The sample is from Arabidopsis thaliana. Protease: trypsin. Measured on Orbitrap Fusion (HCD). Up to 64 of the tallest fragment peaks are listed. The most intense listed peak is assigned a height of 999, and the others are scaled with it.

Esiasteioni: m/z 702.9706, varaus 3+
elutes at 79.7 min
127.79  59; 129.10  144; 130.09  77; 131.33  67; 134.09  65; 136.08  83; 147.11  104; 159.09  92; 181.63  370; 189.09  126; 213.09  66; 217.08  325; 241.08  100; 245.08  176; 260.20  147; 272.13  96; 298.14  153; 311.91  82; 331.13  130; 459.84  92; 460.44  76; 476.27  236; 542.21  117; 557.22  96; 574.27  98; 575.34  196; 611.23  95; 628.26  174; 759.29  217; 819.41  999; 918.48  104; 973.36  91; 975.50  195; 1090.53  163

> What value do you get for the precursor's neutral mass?
The value is 2105.890 Da, the product of (m/z − 1.00728) and 3.

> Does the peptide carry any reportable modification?
No, nothing to report.

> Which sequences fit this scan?
SENPEAMEEDGVDEVSEIK
Match confidence: very high, 99%
Runners-up: none

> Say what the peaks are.
147.11 y1 +K; 260.20 y2 +I; 476.27 y4 +SE; 575.34 y5 +V; 819.41 y7 +DE; 918.48 y8 +V; 975.50 y9 +G; 1090.53 y10 +D; 217.08 b2 +SE; 331.13 b3 +N; 557.22 b5 +PE; 628.26 b6 +A; 759.29 b7 +M; 129.10 y1-H2O; 130.09 y1-NH3; 611.23 b6-NH3; 189.09 a2; 245.08 int ED; 272.13 int DGV; 298.14 int PEA